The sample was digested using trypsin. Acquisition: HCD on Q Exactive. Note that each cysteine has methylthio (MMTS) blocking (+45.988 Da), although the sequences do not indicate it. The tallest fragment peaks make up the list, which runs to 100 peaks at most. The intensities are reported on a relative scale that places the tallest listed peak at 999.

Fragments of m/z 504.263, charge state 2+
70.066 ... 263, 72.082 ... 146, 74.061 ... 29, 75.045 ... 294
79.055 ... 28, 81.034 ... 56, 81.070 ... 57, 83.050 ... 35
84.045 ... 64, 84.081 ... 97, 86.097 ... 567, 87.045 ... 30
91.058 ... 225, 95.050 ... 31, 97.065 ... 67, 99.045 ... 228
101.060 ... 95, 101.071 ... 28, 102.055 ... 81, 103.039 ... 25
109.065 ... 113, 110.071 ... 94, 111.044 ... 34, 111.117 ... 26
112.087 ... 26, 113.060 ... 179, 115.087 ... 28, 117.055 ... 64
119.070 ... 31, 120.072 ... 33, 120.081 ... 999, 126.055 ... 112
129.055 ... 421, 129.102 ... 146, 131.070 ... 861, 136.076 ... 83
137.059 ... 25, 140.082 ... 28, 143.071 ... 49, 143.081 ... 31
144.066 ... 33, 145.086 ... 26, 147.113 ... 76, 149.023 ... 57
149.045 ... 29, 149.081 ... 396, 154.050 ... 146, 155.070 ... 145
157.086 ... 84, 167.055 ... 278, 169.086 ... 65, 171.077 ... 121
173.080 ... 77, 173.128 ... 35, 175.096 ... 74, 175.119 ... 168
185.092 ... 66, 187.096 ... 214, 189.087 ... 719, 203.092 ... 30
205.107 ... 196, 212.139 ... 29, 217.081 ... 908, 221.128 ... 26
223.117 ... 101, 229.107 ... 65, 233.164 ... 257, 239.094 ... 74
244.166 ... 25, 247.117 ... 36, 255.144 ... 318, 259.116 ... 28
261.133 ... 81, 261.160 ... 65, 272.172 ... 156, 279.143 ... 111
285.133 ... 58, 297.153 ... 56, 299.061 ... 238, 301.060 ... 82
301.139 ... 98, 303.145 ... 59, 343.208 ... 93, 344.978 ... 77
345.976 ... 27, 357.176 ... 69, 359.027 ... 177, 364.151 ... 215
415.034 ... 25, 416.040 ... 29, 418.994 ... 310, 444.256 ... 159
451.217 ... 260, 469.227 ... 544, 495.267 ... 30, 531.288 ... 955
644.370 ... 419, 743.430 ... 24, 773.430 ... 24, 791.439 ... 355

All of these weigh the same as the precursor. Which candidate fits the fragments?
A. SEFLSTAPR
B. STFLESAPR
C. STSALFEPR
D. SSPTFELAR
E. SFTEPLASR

A, which is SEFLSTAPR. Matches among the b and y ions: 9 for A, 4 for B, 3 for C, 1 for D and 2 for E.

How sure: 0.99
Ion assignments: Imm-P = 70.066; Imm-T = 74.061; Imm-E-H2O = 84.045; Imm-L/I = 86.097; Imm-E = 102.055; Imm-R-NH3 = 112.087; Imm-F = 120.081; y1 = 175.119; a2 = 189.087; b2 = 217.081; internal FL-CO = 233.164; y2-NH3 = 255.144; internal FL = 261.160; y2 = 272.172; y3 = 343.208; internal STAP = 357.176; b3 = 364.151; y4 = 444.256; y5 = 531.288; y6 = 644.370; y7-H2O = 773.430; y7 = 791.439